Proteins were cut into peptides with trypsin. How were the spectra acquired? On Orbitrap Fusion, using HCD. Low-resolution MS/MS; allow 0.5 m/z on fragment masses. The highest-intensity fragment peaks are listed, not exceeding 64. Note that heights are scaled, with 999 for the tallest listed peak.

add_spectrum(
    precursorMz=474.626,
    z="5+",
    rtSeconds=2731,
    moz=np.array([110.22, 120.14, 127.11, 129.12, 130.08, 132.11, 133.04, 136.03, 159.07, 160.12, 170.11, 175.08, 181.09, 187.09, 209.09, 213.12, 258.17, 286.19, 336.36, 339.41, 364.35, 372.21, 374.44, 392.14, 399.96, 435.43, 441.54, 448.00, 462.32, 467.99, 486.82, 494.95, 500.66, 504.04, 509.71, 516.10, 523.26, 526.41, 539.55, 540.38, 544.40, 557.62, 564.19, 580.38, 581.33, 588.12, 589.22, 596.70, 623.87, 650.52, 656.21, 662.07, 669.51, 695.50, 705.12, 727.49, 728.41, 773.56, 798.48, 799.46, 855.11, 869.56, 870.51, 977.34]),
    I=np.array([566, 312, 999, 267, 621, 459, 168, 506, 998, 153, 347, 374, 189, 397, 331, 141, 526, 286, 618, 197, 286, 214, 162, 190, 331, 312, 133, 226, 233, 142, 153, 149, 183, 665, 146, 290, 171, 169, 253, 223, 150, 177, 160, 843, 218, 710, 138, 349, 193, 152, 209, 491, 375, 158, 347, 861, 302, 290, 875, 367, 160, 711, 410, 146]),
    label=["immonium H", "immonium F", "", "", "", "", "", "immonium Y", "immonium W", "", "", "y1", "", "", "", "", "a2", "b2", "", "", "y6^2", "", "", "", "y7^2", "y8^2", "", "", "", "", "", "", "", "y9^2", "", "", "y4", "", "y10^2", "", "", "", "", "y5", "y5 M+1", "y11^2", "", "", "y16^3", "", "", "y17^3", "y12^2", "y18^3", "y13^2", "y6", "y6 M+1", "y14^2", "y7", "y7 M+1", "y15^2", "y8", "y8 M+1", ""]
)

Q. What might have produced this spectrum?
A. VWTNC(cam)YHAYPAHAAFGGYKR
Reliability: 99%